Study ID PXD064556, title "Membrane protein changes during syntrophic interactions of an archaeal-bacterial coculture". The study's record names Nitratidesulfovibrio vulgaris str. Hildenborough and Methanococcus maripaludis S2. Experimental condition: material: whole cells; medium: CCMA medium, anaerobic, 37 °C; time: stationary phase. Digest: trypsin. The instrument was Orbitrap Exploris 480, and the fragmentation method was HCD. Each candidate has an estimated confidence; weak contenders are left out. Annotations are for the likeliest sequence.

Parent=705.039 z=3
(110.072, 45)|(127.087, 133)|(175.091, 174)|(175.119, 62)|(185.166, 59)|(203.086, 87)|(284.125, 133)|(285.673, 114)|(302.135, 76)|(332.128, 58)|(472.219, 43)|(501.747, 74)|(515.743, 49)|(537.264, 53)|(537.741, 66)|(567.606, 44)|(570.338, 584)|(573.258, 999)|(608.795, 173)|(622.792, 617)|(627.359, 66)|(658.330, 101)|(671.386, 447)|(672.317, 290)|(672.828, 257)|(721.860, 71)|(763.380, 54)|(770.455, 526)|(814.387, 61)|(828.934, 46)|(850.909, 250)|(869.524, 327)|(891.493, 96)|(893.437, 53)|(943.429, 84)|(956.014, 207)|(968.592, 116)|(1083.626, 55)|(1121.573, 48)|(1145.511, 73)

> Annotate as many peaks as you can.
  110.07 immonium H
  175.09 a2
  175.12 y1
  203.09 b2
  285.67 y5(2+)
  332.13 b3
  515.74 b8(2+)
  570.34 y5
  573.26 b9(2+)
  622.79 b10(2+)
  671.39 y6
  721.86 b12(2+)
  763.38 b13-H2O(2+)
  770.46 y7
  869.52 y8
  891.49 y15(2+)
  956.01 y16(2+)
  968.59 y9
  1083.63 y10
  1145.51 b9

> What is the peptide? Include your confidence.
  AMEYLREHDVVVTPVAQR (secure, 99%)

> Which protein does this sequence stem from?
Iron-sulfur cluster-binding protein (DVU_1931, Q72AR1, Nitratidesulfovibrio vulgaris), residues 67 to 84.